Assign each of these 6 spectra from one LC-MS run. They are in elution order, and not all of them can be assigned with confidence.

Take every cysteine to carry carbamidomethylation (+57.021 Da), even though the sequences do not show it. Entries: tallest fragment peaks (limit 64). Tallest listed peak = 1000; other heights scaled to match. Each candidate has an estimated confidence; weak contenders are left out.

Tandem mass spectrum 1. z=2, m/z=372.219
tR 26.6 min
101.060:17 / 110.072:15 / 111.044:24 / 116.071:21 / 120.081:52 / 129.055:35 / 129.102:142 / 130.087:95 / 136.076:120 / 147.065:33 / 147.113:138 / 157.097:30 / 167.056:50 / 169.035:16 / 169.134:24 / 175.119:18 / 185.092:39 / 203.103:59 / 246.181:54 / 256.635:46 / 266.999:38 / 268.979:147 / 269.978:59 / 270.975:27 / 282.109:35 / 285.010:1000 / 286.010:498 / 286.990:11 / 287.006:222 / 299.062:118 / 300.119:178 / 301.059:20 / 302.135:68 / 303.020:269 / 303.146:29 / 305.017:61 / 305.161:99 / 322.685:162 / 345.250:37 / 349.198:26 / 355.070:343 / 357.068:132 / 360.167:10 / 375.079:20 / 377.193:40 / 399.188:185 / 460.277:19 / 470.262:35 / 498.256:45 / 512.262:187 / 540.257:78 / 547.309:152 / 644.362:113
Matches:
1) VPSDVVK (99%)
Ion assignments:
mz,ion
147.113,y1 +K
246.181,y2 +V
345.250,y3 +V
460.277,y4 +D
547.309,y5 +S
644.362,y6 +P
322.685,y6(2+)
399.188,b4
498.256,b5 +V
129.102,y1-H2O
130.087,y1-NH3
169.134,a2
470.262,a5

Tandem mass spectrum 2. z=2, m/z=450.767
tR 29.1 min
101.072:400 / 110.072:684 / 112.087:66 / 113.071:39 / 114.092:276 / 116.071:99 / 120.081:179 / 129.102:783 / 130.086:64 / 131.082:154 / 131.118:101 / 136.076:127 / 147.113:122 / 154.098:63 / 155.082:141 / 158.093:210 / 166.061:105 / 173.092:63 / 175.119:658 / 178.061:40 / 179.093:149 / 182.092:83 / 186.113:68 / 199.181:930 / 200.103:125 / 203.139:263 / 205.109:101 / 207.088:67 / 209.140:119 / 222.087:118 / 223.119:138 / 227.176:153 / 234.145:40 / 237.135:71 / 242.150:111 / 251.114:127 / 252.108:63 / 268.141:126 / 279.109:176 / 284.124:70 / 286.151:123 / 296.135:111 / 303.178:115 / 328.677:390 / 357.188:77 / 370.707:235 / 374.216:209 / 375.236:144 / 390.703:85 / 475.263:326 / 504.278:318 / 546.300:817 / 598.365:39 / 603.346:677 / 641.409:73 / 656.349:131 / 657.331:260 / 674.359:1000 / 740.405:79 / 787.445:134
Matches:
1) LLQATAQR (99%)
Ion assignments:
mz,ion
175.119,y1 +R
303.178,y2 +Q
374.216,y3 +A
475.263,y4 +T
546.300,y5 +A
674.359,y6 +Q
787.445,y7 +L
227.176,b2 +LL
158.093,y1-NH3
286.151,y2-NH3
357.188,y3-NH3
656.349,y6-H2O
657.331,y6-NH3
328.677,y6-H2O(2+)
199.181,a2
155.082,internal-AT-H2O
173.092,internal-AT
200.103,internal-QA
242.150,internal-LQ
101.072,imm(Q)
112.087,imm(R-NH3)

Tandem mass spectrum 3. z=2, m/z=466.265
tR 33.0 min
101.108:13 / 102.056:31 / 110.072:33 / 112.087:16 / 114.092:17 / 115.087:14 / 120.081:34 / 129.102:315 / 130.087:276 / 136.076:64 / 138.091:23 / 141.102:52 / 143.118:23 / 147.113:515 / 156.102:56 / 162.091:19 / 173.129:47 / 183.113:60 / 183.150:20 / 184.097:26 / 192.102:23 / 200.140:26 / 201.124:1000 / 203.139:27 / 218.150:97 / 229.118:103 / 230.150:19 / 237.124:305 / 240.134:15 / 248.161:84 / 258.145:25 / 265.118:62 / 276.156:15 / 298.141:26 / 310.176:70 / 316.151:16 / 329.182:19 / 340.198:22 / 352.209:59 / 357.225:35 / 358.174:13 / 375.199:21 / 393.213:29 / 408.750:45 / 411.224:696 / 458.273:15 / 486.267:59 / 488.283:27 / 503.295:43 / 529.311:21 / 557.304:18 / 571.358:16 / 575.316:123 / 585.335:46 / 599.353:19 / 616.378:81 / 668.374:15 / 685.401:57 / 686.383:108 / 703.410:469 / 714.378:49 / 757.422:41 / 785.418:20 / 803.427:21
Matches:
1) DLSLREAK (99%)
Ion assignments:
mz,ion
147.113,y1 +K
218.150,y2 +A
503.295,y4 +RE
616.378,y5 +L
703.410,y6 +S
352.209,y6(2+)
408.750,y7(2+) +L
229.118,b2 +DL
316.151,b3 +S
585.335,b5 +LR
714.378,b6 +E
785.418,b7 +A
393.213,b7(2+)
129.102,y1-H2O
130.087,y1-NH3
200.140,y2-H2O
329.182,y3-H2O
486.267,y4-NH3
599.353,y5-NH3
685.401,y6-H2O
686.383,y6-NH3
298.141,b3-H2O
411.224,b4-H2O
201.124,a2
757.422,a7
357.225,internal-SLR
101.108,imm(K)
102.056,imm(E)
112.087,imm(R-NH3)

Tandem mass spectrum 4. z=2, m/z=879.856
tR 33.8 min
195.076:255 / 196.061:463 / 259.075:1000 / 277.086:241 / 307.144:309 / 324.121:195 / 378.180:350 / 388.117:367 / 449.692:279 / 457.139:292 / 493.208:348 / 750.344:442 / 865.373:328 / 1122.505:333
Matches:
1) EM(+15.99)ECAGTVDGSIDACK (90%)
Ion assignments:
mz,ion
307.144,y2 +CK
378.180,y3 +A
493.208,y4 +D
750.344,y7 +GSI
865.373,y8 +D
1122.505,y11 +GTV
277.086,b2 +EM(+15.99)
259.075,b2-H2O
388.117,b3-H2O

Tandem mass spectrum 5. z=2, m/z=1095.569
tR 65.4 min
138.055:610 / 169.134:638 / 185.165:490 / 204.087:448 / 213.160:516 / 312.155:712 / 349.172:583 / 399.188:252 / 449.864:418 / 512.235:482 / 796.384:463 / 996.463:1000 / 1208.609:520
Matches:
1) VLSPVDSGNILVAEGNLYSDK (90%)
Ion assignments:
mz,ion
349.172,y3 +SDK
512.235,y4 +Y
796.384,y7 +GNL
996.463,y9 +AE
1208.609,y11 +LV
213.160,b2 +VL
185.165,a2
312.155,internal-PVD
399.188,internal-SPVD

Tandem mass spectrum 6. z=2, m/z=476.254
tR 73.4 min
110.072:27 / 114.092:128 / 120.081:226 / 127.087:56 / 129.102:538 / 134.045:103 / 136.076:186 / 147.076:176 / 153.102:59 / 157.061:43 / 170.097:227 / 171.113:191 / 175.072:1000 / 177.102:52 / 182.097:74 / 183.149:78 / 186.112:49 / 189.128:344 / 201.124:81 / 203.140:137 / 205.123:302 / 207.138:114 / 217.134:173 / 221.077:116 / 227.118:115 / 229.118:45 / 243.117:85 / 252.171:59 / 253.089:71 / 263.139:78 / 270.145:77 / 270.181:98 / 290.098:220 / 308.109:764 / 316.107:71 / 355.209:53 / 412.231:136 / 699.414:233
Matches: no confident match

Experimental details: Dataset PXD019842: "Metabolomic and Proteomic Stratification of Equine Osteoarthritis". Organism: Equus caballus. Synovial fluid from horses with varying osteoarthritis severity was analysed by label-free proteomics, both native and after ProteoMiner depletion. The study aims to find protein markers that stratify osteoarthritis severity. Sample conditions: material: synovial fluid; extract: ProteoMiner depleted. Digestion protease: trypsin. Recorded on Q Exactive.